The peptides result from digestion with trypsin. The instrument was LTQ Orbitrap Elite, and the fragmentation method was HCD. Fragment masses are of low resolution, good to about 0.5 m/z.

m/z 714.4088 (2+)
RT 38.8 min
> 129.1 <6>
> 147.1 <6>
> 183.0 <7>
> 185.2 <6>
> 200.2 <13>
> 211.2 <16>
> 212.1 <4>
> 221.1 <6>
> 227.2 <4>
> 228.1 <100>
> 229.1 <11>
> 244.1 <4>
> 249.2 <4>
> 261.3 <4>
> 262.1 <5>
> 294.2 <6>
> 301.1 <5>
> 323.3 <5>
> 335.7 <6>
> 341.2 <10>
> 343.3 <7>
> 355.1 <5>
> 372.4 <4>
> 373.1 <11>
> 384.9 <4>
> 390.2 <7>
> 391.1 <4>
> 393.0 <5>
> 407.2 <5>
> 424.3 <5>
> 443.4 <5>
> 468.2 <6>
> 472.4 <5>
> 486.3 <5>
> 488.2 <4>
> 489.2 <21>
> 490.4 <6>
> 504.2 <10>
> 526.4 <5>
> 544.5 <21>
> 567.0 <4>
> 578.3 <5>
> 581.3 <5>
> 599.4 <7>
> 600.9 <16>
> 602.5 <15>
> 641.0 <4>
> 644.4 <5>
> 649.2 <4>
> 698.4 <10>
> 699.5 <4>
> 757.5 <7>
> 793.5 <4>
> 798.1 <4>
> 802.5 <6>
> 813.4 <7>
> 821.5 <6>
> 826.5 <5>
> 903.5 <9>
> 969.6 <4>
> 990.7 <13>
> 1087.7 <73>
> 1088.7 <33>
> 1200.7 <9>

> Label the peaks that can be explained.
y1: 147.1
y2: 262.1
y3: 390.2
y4: 489.2
y5: 602.5
y7: 802.5
y8: 903.5
y9: 990.7
y10: 1087.7
y10++: 544.5
y11: 1200.7
y11++: 600.9
b2: 228.1
b3: 341.2
b8: 826.5
y1-H2O: 129.1
y2-H2O: 244.1
y3-NH3: 373.1
y6-NH3: 698.4
b2-NH3: 211.2
b3-H2O: 323.3
a2: 200.2
y4 isotope: 490.4
y6-NH3 isotope: 699.5
y10 isotope: 1088.7

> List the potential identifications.
LNLPSTSIIVQDK, 99%